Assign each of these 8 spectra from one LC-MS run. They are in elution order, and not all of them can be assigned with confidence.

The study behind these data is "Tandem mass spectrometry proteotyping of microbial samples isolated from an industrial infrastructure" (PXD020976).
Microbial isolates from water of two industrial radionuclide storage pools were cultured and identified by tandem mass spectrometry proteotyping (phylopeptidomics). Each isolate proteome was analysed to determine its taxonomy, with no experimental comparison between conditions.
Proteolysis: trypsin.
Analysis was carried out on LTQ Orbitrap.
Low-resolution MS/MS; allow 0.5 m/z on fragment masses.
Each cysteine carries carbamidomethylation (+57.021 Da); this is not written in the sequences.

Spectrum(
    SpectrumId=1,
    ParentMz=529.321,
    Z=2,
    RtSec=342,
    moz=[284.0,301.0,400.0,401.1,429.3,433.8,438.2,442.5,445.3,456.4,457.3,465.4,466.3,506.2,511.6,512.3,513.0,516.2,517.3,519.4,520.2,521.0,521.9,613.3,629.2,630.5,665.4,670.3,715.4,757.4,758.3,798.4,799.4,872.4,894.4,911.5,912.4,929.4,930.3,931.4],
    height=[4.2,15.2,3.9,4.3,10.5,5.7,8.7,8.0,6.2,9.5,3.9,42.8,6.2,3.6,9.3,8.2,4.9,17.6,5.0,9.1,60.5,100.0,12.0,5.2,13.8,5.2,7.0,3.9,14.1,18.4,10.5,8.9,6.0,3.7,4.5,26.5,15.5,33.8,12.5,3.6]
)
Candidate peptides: {"KGDKLAGQIK": "almost certain, 99%"}
Modified residues: none; Monoisotopic mass: 1056.6291 Da; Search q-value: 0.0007; Stretches of unproven order: none
Identified fragments: b3-NH3 at 284.0, b3 at 301.0, a4 at 401.1, b4 at 429.3, y4 at 445.3, b9++ or y9-H2O++ at 456.4, y9++ at 465.4, y5 at 516.2, y5 isotope at 517.3, p-H2O++ at 520.2, b6 at 613.3, y6 at 629.2, b7 at 670.3, y7 at 757.4, y7 isotope at 758.3, b8 at 798.4, y8 at 872.4, b9-NH3 at 894.4, b9 at 911.5, b9 isotope at 912.4, y9 at 929.4, y9 isotope at 930.3

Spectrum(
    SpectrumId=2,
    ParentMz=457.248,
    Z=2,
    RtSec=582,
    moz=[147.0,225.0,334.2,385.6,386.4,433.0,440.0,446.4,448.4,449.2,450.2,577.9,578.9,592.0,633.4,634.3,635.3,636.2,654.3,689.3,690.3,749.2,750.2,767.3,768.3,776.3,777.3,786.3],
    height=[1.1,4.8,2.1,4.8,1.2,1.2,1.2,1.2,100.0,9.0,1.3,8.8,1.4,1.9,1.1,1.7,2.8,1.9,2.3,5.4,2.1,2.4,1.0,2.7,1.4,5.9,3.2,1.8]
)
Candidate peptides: {"HSGSVWLK": "almost certain, 99%"}
Modified residues: none; Monoisotopic mass: 912.4818 Da; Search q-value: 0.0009; Stretches of unproven order: G3-W6
Identified fragments: y1 at 147.0, b2 at 225.0, p-H2O++ at 448.4, b6 at 654.3, y6 at 689.3, y6 isotope at 690.3, b7-H2O at 749.2, b7-H2O isotope at 750.2, b7 at 767.3, b7 isotope at 768.3, y7 at 776.3, y7 isotope at 777.3

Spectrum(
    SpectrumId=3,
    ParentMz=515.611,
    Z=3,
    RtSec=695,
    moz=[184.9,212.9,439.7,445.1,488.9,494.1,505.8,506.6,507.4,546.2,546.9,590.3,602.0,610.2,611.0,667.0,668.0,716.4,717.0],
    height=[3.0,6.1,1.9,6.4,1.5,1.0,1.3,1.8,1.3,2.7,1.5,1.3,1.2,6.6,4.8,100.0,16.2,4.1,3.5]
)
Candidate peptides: {"IVLQDGTAAMAGNKR": "highly likely, 90%"}
Modified residues: none; Monoisotopic mass: 1543.8141 Da; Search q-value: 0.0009; Stretches of unproven order: D5-R15
Identified fragments: y13+++ at 445.1, y11++ at 546.2, y12++ at 610.2, y13++ at 667.0, y14++ at 716.4

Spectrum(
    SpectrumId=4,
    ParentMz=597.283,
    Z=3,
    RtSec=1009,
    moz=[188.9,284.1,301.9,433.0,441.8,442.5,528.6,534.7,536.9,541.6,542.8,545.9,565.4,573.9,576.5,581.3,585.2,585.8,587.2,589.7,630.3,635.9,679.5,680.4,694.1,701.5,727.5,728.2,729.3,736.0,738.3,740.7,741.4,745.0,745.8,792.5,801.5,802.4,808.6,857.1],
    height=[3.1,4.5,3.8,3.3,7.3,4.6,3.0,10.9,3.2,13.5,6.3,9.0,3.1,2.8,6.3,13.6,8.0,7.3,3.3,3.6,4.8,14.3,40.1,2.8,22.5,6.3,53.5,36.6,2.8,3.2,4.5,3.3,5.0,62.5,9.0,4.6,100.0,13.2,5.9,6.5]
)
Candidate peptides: {"STLMSGEMSKTDDFIK": "highly likely, 90%"}
Modified residues: none; Monoisotopic mass: 1788.8274 Da; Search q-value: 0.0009; Stretches of unproven order: S1-T2, G6-K10, T11-K16
Identified fragments: b3-H2O at 284.1, y14+++ at 534.7, y11++ at 635.9, y12++ at 679.5, y6 at 738.3, y13++ at 745.0, y14++ at 801.5

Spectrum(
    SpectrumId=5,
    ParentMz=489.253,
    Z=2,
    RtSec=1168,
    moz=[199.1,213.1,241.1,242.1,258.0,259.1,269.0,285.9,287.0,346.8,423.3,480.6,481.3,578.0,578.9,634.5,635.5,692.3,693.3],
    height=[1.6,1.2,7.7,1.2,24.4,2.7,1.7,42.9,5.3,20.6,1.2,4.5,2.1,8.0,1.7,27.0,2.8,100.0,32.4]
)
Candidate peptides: {"WVPAYWR": "about even, 60%"}
Identified fragments: a2 at 258.0, b2 at 285.9, y5++ at 346.8, y5 at 692.3, y5 isotope at 693.3

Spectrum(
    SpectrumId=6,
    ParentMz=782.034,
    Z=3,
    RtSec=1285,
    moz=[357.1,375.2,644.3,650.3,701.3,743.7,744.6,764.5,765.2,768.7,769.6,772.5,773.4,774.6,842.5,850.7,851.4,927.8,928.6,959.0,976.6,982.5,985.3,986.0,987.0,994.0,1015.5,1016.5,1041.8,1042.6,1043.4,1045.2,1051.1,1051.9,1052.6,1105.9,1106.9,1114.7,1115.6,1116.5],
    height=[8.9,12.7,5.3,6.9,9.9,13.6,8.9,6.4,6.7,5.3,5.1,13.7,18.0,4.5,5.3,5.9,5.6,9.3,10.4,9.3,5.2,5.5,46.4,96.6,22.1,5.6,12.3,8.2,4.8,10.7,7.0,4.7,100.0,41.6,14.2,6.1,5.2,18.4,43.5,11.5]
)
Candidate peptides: {"DKMPGDQTGDGFMNVWHIAKP": "highly likely, 90%"}
Modified residues: none; Monoisotopic mass: 2343.0776 Da; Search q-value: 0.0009; Stretches of unproven order: D1-M3, P4-D6, T8-D10, G11-N14, V15-H17, A19-P21
Identified fragments: b3-H2O at 357.1, b3 at 375.2, b6 at 644.3, y11++ at 650.3, y19+++ or b19+++ at 701.3, y20+++ or b20+++ at 743.7, b7 at 772.5, y7 at 850.7, b17++ at 959.0, y18-H2O++ at 976.6, y18++ at 985.3, b18++ at 1015.5, b10 at 1045.2, y19++ or b19++ at 1051.1

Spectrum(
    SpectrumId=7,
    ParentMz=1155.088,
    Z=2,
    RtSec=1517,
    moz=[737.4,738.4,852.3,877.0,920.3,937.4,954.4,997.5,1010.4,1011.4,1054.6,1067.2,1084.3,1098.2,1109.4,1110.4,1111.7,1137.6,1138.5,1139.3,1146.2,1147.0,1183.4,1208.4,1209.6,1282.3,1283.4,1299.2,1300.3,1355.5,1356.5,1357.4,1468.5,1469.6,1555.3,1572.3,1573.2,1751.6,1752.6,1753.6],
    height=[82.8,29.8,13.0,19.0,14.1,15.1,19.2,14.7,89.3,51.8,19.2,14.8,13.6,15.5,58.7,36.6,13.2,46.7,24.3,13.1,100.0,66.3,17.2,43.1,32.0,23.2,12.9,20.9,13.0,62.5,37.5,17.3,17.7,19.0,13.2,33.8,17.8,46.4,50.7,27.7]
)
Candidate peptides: {"NSNAGNPWLFVVGTDYALSKR": "almost certain, 99%"}
Modified residues: none; Monoisotopic mass: 2308.1600 Da; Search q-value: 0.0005; Stretches of unproven order: A4-N6, P7-W8, G13-T14, Y16-R21
Identified fragments: y6 at 737.4, y6 isotope at 738.4, y7 at 852.3, b9-NH3 at 937.4, b9 at 954.4, y18++ at 997.5, y9 at 1010.4, y9 isotope at 1011.4, y19++ at 1054.6, b10-NH3 at 1084.3, y20++ at 1098.2, y10 at 1109.4, y10 isotope at 1110.4, p-H2O++ at 1146.2, b11-NH3 at 1183.4, y11 at 1208.4, y11 isotope at 1209.6, b12-NH3 at 1282.3, b12-NH3 isotope at 1283.4, b12 at 1299.2, b12 isotope at 1300.3, y12 at 1355.5, y13 at 1468.5, y13 isotope at 1469.6, y15 at 1751.6, y15 isotope at 1752.6

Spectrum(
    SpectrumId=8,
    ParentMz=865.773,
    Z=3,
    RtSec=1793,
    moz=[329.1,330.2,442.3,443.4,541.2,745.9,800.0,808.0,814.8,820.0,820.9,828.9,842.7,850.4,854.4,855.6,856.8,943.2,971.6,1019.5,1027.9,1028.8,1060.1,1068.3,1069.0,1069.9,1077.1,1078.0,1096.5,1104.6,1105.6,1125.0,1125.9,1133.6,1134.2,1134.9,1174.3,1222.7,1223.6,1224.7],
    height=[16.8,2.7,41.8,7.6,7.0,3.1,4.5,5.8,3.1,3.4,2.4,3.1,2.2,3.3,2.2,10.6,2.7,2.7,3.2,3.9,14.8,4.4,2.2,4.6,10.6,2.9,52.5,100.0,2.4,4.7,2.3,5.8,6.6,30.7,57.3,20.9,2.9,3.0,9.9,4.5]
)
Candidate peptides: {"YIDQILGGTNCVYAAMNGLVLPGR": "about even, 60%"}
Identified fragments: y3 at 329.1, y4 at 442.3, y4 isotope at 443.4, y5 at 541.2, b18++ at 971.6, b19++ at 1027.9, b20-H2O++ or b20-NH3++ at 1069.0, b20++ at 1078.0, b21-H2O++ at 1125.0, b21++ at 1134.2